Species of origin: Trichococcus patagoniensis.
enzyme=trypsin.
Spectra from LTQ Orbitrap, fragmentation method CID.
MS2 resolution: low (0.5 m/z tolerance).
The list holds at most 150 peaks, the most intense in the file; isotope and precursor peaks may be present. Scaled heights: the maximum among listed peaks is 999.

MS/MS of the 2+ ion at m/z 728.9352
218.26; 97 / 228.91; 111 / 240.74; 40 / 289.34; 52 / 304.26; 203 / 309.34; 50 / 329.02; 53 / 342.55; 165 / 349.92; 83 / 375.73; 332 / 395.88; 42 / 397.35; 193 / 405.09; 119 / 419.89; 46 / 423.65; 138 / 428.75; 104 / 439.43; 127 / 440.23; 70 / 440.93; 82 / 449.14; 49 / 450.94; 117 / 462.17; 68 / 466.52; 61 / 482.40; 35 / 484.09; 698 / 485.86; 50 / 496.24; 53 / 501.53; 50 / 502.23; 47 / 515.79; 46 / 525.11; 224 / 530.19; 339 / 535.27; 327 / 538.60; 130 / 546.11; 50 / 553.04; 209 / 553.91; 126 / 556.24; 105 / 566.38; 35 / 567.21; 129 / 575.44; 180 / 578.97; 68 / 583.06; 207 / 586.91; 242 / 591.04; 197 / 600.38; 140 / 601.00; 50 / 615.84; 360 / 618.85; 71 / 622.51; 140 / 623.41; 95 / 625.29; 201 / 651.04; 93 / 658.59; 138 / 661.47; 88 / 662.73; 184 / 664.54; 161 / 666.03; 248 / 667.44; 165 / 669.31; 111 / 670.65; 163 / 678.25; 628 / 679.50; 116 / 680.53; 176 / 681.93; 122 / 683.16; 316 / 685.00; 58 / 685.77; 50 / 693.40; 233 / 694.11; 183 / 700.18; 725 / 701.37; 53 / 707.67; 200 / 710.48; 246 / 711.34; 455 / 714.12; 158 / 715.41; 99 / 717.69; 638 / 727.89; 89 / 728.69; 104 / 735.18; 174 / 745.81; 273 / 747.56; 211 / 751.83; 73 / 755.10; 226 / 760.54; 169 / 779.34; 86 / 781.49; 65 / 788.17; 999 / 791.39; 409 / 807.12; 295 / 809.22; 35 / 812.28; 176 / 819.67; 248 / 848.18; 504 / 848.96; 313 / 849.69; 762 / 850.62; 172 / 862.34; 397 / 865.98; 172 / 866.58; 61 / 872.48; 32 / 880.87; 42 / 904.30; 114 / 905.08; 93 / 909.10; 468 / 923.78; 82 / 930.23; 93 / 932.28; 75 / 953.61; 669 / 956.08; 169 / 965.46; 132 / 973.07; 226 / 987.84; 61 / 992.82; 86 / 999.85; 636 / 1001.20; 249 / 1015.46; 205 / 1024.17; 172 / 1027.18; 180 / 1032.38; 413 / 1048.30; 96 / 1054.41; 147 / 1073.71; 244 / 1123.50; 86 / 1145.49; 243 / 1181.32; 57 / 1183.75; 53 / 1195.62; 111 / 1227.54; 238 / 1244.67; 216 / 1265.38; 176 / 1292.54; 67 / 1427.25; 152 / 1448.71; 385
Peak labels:
- y2, 218.26
- y3, 289.34
- y6, 591.04
- y7, 678.25
- y8, 791.39
- y9, 862.34
- y11, 1032.38
- y12, 1145.49
- y13, 1244.67
- y14^2, 679.50
- b5, 482.40
- b8, 779.34
- b9, 866.58
- b11, 1054.41
- y11-NH3, 1015.46
- b14-H2O, 1292.54
Candidate sequences:
- VLVLGLALSGMNAAK (confident, 99%)
Mods: none; Monoisotopic mass: 1455.8483 Da; Error: +5.2 ppm; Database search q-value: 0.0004; Protein's organism: Trichococcus patagoniensis; Residues whose order the peaks leave open: G10-M11, A14-K15